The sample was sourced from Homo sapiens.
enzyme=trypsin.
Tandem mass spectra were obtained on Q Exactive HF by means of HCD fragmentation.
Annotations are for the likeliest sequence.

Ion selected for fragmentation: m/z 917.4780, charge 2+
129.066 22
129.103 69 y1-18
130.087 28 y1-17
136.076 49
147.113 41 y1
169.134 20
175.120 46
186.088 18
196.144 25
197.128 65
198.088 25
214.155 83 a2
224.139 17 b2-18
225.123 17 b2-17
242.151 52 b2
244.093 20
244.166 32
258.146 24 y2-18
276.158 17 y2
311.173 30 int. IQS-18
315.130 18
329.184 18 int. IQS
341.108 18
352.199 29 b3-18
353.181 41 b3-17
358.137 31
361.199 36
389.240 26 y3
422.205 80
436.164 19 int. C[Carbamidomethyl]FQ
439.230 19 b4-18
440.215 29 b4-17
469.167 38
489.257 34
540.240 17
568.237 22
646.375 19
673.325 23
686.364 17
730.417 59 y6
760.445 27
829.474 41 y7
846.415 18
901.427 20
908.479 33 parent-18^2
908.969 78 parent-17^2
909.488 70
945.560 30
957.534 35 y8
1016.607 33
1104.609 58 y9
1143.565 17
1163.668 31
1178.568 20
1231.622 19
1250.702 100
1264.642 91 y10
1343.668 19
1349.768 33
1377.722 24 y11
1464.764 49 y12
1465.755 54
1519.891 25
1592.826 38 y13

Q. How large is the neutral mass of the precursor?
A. By the relation M = (m/z − 1.00728) × 2, M is 1832.941 Da.

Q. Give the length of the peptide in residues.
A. 15 residues long.

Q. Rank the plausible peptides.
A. QIQSLC[Carbamidomethyl]FQVNNLLEK (99%)

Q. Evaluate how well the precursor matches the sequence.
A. The error is -2.2 ppm, given a calculated m/z of 917.4800.

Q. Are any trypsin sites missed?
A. Zero missed sites.

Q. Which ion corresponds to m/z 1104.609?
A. m/z 1104.609 is identified as y9, representing the last 9 residues (FQVNNLLEK), charge 1+.

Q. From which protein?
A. COP9 signalosome complex subunit 4 (COPS4, Q9BT78), residues 373 to 387.